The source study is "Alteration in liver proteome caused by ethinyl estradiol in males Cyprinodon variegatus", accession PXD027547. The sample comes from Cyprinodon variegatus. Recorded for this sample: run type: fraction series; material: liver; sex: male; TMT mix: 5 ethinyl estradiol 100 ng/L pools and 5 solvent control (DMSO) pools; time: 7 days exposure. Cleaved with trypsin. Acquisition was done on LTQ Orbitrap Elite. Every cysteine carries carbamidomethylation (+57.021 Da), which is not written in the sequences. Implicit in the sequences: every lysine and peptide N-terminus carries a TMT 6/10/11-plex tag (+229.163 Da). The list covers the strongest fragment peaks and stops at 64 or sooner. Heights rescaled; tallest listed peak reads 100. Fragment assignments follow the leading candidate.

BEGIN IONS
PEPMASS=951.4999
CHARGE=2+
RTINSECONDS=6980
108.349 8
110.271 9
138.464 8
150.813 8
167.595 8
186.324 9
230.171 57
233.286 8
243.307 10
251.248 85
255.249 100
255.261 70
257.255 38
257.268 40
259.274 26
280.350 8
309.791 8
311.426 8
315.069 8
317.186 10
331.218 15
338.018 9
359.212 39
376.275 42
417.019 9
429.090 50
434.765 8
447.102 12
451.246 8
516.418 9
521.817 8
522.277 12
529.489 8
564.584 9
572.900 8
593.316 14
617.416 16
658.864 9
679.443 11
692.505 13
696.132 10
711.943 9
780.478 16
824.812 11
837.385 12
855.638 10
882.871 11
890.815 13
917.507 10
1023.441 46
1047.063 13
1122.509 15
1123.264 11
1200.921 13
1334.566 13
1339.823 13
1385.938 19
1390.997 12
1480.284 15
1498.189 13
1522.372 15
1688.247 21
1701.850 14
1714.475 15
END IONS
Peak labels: 376.275 is y1, 617.416 is y3, 780.478 is y4, 359.212 is b1, 522.277 is b2, 593.316 is b3, 837.385 is b5, 1023.441 is b7, 1122.509 is b8, 331.218 is a1, 230.171 is intact tag
Interpretation: EYAEDDAVYQLK
ID confidence: confident
Calculated mass: 1900.9824 Da
Bond coverage: 8 of 11
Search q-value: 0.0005
Protein's organism: Cyprinodon variegatus
Measured neutral mass: 1900.985 Da
Order taken from the database: E4-D5, D6-A7, Q10-L11